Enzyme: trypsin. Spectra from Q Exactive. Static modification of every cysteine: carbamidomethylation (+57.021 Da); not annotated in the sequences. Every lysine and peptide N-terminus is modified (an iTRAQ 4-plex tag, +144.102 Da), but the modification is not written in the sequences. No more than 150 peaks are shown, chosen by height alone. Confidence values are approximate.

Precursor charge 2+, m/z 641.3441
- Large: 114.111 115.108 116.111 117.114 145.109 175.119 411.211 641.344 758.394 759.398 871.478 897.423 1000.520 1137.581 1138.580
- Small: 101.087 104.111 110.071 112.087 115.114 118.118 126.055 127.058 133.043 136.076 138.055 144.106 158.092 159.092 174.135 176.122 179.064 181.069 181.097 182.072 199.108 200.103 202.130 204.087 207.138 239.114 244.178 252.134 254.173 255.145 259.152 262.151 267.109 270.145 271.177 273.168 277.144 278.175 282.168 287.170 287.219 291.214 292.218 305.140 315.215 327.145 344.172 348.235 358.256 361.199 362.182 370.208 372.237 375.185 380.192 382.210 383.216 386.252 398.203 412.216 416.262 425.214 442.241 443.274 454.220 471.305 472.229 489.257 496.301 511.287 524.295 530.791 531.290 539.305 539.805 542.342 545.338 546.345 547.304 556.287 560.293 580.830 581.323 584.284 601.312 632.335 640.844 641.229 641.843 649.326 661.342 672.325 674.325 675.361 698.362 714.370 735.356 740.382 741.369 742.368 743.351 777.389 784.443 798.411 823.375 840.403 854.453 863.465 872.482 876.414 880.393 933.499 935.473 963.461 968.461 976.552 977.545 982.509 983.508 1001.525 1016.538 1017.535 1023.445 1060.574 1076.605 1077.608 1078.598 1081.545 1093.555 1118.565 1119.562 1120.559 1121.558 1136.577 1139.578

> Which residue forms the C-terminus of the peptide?
That is arginine (R).

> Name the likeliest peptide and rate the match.
#1 HEIPTAQWR (prob. 0.99)

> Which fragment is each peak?
175.119 y1, 361.199 y2, 489.257 y3, 560.293 y4, 661.342 y5, 758.394 y6, 871.478 y7, 1000.520 y8, 282.168 b1, 411.211 b2, 524.295 b3, 158.092 y1-NH3, 344.172 y2-NH3, 472.229 y3-NH3, 740.382 y6-H2O, 741.369 y6-NH3, 854.453 y7-NH3, 982.509 y8-H2O, 254.173 a1, 383.216 a2, 496.301 a3, 632.335 p-H2O 2+, 641.344 p 2+, 252.134 int PTA-H2O, 270.145 int PTA, 398.203 int PTAQ, 584.284 int PTAQW, 110.071 imm H, 112.087 imm R-NH3, 159.092 imm W, 145.109 tag ion, 114.111 reporter, 115.108 reporter, 115.114 reporter, 116.111 reporter, 117.114 reporter, 118.118 reporter M+1, 176.122 y1 M+1, 412.216 b2 M+1, 641.843 p 2+ M+1, 742.368 y6-NH3 M+1, 759.398 y6 M+1, 872.482 y7 M+1, 983.508 y8-H2O M+1, 1001.525 y8 M+1

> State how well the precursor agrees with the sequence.
The mass error is -0.9 ppm, as the calculated m/z is 641.3447.